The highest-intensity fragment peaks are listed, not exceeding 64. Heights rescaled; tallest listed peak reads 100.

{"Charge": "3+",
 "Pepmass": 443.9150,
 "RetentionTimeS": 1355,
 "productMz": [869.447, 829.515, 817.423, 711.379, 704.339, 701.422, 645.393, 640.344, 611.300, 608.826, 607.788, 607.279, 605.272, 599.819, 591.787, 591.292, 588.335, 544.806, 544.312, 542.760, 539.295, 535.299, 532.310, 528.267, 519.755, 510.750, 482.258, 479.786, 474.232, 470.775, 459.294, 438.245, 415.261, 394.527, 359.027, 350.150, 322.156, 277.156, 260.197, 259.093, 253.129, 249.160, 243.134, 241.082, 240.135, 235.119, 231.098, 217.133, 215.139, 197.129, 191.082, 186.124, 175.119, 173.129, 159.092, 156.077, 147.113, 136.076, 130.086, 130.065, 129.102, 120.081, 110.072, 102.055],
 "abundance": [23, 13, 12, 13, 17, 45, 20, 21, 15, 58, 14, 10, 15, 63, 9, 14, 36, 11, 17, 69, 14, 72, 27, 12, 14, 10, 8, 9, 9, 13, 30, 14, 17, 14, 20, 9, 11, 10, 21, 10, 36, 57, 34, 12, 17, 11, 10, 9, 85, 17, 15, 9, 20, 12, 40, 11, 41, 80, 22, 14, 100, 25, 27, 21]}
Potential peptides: {"LEEEKLEAQLK": "very strong"}
Formula: C58H100N14O21 | Calculated mass: 1328.7187 Da | Mass error: +3.3 ppm | Intensity explained: 44% | Cleavages seen: 9 of 10 | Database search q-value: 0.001 | Precursor neutral mass: 1328.723 Da
Assigned peaks:
129.102: y1-H2O+
215.139: a2+
535.299: y9-H2O++
599.819: y10-H2O++
608.826: y10++
701.422: y6+
147.113: y1+
588.335: y5+
243.134: b2+
459.294: y4+
130.086: y1-NH3+
102.055: imm. E
260.197: y2+
415.261: y7++
611.300: b5-H2O+
829.515: y7+
470.775: y8-H2O++
479.786: y8++

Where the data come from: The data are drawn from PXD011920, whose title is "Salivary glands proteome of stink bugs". Salivary glands of four mature females per species dissected, sonicated in extraction buffer, centrifuged; reduced, alkylated, 2D Clean-Up Kit, in-solution trypsin digestion; nanoLC-ESI Q Exactive Plus, positive mode. The sample: material: salivary glands (mature females); extract: soluble protein, trypsin digest. For digestion, trypsin was used. The peptides were measured on Q Exactive Plus.